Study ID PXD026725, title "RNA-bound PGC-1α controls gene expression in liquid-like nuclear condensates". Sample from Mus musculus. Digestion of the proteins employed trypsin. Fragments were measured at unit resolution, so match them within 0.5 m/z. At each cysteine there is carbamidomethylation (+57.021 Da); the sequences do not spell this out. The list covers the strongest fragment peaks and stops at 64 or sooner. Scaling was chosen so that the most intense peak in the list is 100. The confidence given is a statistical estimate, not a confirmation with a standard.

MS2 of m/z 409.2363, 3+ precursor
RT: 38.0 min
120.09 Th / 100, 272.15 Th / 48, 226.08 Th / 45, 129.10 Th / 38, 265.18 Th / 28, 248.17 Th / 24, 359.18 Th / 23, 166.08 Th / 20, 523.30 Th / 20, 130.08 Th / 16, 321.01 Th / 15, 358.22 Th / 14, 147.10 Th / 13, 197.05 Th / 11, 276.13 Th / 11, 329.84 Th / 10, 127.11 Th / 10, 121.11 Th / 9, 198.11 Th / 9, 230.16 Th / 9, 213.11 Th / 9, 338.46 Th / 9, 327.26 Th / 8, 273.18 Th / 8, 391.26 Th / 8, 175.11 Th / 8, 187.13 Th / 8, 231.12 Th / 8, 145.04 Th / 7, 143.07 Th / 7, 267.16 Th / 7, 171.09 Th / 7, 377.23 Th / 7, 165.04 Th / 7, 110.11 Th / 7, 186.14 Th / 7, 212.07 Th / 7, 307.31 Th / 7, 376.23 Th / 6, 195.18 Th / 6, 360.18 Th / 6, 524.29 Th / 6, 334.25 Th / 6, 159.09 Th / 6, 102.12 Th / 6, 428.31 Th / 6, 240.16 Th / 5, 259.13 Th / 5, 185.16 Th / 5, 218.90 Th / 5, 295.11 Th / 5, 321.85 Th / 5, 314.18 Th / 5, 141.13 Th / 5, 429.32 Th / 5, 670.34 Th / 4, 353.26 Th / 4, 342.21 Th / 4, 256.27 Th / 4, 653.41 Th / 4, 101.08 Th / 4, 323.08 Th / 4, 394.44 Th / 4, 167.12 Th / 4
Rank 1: KKLGEFFQTK
ID confidence: confident
Other possibilities: none in contention
Formula: C58H92N14O15
Theoretical neutral mass: 1224.6867 Da
Explained intensity: 37%
Bond coverage: 5 of 9
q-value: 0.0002
Neutral mass: 1224.687 Da
Fragment matches: Imm-F = 120.09, y1-18 or b2^2 = 129.10, y2 = 248.17, y3-17 = 359.18, y4 = 523.30, y3-18 = 358.22, y1 = 147.10, y2-18 = 230.16, y6-18^2 = 391.26, y3 = 376.23, y3-17+i = 360.18, y4+i = 524.29, y5 = 670.34, a1 = 101.08